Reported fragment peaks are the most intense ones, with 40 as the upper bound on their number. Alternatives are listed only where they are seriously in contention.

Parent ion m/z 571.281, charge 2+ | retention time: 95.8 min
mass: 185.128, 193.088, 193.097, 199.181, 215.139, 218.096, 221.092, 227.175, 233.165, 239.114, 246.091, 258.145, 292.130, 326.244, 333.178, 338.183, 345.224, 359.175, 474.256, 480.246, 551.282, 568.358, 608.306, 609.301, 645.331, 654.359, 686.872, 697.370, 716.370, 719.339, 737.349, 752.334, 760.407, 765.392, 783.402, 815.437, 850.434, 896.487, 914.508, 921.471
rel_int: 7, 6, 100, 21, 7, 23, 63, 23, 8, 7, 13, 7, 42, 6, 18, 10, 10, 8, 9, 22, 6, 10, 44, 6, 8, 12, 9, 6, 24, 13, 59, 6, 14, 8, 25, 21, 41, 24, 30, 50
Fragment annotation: 333.178 is y3 +GEK | 480.246 is y4 +F | 551.282 is y5 +A | 608.306 is y6 +G | 737.349 is y7 +E | 850.434 is y8 +L | 921.471 is y9 +A | 221.092 is b2 +GY | 292.130 is b3 +A | 258.145 is y2-H2O | 719.339 is y7-H2O | 193.097 is a2 | 185.128 is int AL
Candidate sequences:
* GYALEGAFGEK [0.99]
Theoretical neutral mass: 1140.5451 Da
Cleavages seen: 7 of 10
Source protein: Tia invasion determinant-related protein (CT0517, Q8KF15)
Protein positions: 60-70
Protein's organism: Chlorobaculum tepidum
Precursor neutral mass: 1140.547 Da
Residues whose order the peaks leave open: G1-Y2, G9-K11

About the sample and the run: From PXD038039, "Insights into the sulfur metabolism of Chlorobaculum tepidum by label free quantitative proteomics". Sampled organism(s): Chlorobaculum tepidum TLS. Sample details: material: whole cell lysate; time: 40 hours post incubation. Peptides were produced with trypsin as the protease. Fragmentation type: HCD.